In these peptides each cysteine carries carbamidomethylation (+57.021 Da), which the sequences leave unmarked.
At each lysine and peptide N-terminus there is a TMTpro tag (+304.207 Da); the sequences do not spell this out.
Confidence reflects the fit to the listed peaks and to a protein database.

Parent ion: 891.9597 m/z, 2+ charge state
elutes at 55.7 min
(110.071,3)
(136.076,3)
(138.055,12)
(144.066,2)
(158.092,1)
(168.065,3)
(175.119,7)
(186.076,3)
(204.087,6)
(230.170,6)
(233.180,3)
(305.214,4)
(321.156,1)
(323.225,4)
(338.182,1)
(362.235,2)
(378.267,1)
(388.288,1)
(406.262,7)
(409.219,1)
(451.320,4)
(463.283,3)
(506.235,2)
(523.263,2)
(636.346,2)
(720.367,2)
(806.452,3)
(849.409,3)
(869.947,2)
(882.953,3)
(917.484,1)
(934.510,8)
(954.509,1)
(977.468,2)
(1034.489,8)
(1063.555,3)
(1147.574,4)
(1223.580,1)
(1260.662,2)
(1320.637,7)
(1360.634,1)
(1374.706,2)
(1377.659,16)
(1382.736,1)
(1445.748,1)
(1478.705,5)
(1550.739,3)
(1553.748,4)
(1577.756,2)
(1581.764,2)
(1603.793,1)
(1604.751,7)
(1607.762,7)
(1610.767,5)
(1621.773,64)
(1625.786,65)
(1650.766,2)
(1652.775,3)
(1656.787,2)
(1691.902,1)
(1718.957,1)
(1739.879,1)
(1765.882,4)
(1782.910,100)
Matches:
- TGPCEQGLLNAYR [0.99]
Monoisotopic mass: 1781.9055 Da
Protein: FERM domain-containing protein 8 (Frmd8, Q5U2R3)
Protein's organism: Rattus norvegicus
Order taken from the database: none
Peak labels:
136.076 imm(Y)
158.092 y1-17
175.119 y1
305.214 tag ion
321.156 y2-17
338.182 y2
378.267 a1
406.262 b1
409.219 y3
463.283 b2
506.235 y4-17
523.263 y4
636.346 y5
720.367 b4
806.452 y7
849.409 b5
882.953 precursor-18^2
917.484 y8-17
934.510 y8
977.468 b6
1034.489 b7
1063.555 y9
1147.574 b8
1223.580 y10
1260.662 b9
1320.637 y11
1360.634 y12-17
1374.706 b10
1377.659 y12
1445.748 b11
1782.910 precursor

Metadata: Taxon: Rattus norvegicus. Conditions of this sample: material: hippocampus; time: young adult (8 weeks old at start); tmt mix: ethanol gavage and water gavage rats; fraction: 23. Proteins were subjected to digestion with trypsin. Which instrument? Q Exactive HF.